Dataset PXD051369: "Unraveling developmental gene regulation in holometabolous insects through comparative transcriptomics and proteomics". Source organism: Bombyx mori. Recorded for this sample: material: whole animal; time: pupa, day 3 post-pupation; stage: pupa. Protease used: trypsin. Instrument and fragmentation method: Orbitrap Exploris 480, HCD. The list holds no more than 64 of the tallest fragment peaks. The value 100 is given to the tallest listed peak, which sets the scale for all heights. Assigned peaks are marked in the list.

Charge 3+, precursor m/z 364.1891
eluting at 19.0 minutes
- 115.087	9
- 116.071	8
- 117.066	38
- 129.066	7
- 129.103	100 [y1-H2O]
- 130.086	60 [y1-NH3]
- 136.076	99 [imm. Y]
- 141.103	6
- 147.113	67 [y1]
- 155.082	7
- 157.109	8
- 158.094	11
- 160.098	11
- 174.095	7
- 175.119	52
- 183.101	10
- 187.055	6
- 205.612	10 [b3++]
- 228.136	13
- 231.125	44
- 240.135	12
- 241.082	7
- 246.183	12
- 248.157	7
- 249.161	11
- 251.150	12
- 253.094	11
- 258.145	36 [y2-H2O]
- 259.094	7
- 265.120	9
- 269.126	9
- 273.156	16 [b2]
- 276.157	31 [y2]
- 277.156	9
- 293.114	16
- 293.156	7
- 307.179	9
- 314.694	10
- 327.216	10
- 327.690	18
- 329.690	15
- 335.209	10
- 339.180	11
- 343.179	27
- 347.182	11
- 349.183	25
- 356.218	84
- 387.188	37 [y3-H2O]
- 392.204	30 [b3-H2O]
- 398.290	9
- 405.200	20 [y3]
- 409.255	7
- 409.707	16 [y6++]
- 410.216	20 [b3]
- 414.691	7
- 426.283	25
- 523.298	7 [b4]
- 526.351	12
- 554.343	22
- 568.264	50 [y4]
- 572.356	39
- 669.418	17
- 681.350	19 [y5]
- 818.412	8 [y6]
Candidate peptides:
1. SK(+57.02)HLYEEK: 0.60
2. (+57.02)-SKHLYEEK: 0.15
Measured neutral mass: 1089.545 Da